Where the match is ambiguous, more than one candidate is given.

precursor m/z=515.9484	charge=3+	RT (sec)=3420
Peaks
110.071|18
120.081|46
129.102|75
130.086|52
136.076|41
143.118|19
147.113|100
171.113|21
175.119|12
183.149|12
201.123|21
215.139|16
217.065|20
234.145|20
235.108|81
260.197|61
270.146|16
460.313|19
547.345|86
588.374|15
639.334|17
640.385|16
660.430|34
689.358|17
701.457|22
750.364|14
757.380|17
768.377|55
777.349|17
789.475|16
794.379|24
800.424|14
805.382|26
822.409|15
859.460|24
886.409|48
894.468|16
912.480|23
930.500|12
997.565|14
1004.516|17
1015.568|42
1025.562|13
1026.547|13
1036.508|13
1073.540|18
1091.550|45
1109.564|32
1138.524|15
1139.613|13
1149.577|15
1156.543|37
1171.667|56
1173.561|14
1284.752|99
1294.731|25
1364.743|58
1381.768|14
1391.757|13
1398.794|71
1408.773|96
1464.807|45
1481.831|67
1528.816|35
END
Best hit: M[Oxidation]NLRPEEISSIIK
Match probability: 99%
Molecular formula: C66H116N18O22S
Calculated monoisotopic mass: 1544.8232 Da
Precursor mass error: +0.1 ppm
Measured neutral mass: 1544.823 Da
Stretches of unproven order: P5-E6
Fragment annotation: 147.113 = y1; 260.197 = y2; 460.313 = y4; 547.345 = y5; 660.430 = y6; 789.475 = y7; 1015.568 = y9; 1171.667 = y10; 1284.752 = y11; 1398.794 = y12; 886.409 = b7; 1173.561 = b10; 129.102 = y1-H2O; 130.086 = y1-NH3; 997.565 = y9-H2O; 1381.768 = y12-NH3; 822.409 = b7-CH4SO; 1109.564 = b10-CH4SO

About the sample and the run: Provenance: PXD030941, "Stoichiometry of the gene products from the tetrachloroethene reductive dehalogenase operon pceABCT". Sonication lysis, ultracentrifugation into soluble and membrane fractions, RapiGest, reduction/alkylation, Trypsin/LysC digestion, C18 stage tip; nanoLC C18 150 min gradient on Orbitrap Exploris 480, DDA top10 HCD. The protease used was trypsin. Which instrument? Orbitrap Exploris 480.